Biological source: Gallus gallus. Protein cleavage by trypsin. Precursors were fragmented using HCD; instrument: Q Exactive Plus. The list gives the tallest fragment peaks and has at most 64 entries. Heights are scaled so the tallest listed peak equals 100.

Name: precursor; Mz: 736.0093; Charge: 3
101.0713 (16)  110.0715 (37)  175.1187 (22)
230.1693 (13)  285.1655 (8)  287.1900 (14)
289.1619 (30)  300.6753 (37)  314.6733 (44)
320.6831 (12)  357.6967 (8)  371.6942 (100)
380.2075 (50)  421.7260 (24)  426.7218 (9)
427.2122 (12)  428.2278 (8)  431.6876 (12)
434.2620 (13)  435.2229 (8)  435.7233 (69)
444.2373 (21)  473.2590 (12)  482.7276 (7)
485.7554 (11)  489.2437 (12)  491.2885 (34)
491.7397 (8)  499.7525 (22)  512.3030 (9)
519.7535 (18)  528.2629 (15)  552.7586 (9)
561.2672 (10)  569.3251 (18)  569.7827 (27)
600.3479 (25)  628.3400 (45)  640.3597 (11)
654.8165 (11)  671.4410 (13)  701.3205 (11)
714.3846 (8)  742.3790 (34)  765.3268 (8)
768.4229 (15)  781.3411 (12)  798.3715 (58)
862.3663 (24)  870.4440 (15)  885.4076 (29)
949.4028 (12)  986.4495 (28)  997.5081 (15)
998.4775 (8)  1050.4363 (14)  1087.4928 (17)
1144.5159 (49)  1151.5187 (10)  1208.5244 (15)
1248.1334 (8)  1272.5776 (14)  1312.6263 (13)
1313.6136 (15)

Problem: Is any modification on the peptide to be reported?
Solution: Yes (a TMT 6/10/11-plex tag on the N-terminus and oxidation on M13).

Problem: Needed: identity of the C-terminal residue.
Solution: Arginine, symbol R.

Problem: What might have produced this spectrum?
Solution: (tmt)-GFGHNQQGTTSPM(ox)EAENR
Confidence: 0.99

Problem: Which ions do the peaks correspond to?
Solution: 175.1187: y1, 289.1619: y2, 489.2437: y4, 765.3268: y6, 862.3663: y7, 431.6876: y7++, 949.4028: y8, 1050.4363: y9, 1151.5187: y10, 1208.5244: y11, 287.1900: b1, 434.2620: b2, 491.2885: b3, 628.3400: b4, 314.6733: b4++, 742.3790: b5, 371.6942: b5++, 870.4440: b6, 435.7233: b6++, 499.7525: b7++, 528.2629: b8++, 701.3205: y6-CH4SO, 798.3715: y7-CH4SO, 885.4076: y8-CH4SO, 986.4495: y9-CH4SO, 1087.4928: y10-CH4SO, 1144.5159: y11-CH4SO, 1272.5776: y12-CH4SO, 781.3411: y14-NH3++, 426.7218: b6-H2O++, 427.2122: b6-NH3++, 519.7535: b8-NH3++, 569.7827: b9-H2O++, 600.3479: a4, 714.3846: a5, 101.0713: immonium Q, 110.0715: immonium H, 230.1693: tag ion

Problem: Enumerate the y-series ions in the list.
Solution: y1, y2, y4, y6, y7, y8, y9, y10 and y11.

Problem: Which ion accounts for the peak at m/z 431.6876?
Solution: That's y7++ at m/z 431.6876, in other words the last 7 residues (PMEAENR), charge 2+.

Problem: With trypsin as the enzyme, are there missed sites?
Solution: None were missed.